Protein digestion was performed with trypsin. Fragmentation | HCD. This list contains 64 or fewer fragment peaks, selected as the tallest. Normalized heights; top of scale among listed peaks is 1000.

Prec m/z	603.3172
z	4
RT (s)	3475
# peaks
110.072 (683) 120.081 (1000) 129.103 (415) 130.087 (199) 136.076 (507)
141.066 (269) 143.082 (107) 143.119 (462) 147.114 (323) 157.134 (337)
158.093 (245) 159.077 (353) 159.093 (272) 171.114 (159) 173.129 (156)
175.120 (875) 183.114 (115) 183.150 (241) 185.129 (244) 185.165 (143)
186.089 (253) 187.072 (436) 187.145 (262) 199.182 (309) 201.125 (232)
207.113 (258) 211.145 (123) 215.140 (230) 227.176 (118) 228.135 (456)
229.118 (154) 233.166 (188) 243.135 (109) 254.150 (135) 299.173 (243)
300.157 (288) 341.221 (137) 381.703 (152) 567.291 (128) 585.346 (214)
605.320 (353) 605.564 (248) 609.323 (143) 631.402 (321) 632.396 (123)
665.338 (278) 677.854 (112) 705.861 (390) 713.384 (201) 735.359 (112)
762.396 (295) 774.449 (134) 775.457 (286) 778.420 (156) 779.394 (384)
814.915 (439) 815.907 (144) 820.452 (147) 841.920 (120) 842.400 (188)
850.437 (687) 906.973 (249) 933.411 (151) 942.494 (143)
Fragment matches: {"175.120": "y1 +R", "705.861": "y12²⁺", "779.394": "y13²⁺ +F", "814.915": "y14²⁺ +A", "850.437": "y15²⁺ +A", "567.291": "y15³⁺", "906.973": "y16²⁺ +L", "942.494": "y17²⁺ +A", "187.072": "b2 +GE", "300.157": "b3 +L", "158.093": "y1-NH3", "841.920": "y15-NH3²⁺", "159.077": "a2", "299.173": "internal LNA", "341.221": "internal LLN", "110.072": "H immonium", "120.081": "F immonium"}
Proposed peptide: GELLNALAAFGHDETINEAIRR
Match confidence: fairly high, 90%
Calculated mass: 2409.2401 Da | Measured neutral mass: 2409.240 Da